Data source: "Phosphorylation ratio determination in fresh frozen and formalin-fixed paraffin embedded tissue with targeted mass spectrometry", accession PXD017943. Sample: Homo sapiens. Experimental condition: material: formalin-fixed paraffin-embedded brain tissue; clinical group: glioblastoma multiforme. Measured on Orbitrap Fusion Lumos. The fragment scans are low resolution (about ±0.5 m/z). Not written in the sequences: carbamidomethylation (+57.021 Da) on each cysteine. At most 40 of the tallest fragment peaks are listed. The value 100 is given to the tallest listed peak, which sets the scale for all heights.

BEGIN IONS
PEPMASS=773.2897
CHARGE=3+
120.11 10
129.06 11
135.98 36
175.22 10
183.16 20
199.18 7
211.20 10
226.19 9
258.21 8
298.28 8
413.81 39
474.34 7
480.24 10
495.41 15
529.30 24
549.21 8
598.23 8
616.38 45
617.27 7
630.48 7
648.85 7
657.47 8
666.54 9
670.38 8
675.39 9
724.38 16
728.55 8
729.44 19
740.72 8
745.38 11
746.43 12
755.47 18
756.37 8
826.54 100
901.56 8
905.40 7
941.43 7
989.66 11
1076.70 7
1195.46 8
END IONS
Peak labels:
175.22,y1
616.38,y6
729.44,y7
826.54,y8
413.81,y8^2
989.66,y9
495.41,y9^2
1076.70,y10
905.40,y17-H3PO4^2
226.19,b2-H3PO4
480.24,b4-H3PO4
746.43,b13-H3PO4^2
529.30,y5 or b9-H3PO4^2
135.98,immonium Y
617.27,y6 isotope
Interpretation: S[Phospho]RSS[Phospho]SVGS[Phospho]S[Phospho]SSYPISPAVSR
Conf.: 0.10
Other candidates: S[Phospho]RSS[Phospho]S[Phospho]VGS[Phospho]SSSYPISPAVSR (prob. 0.10); S[Phospho]RSS[Phospho]S[Phospho]VGSS[Phospho]SSYPISPAVSR (prob. 0.10); S[Phospho]RS[Phospho]SS[Phospho]VGSS[Phospho]SSYPISPAVSR (prob. 0.10)
Positional isomers that this scan does not fully resolve.
Neutral mass: 2316.847 Da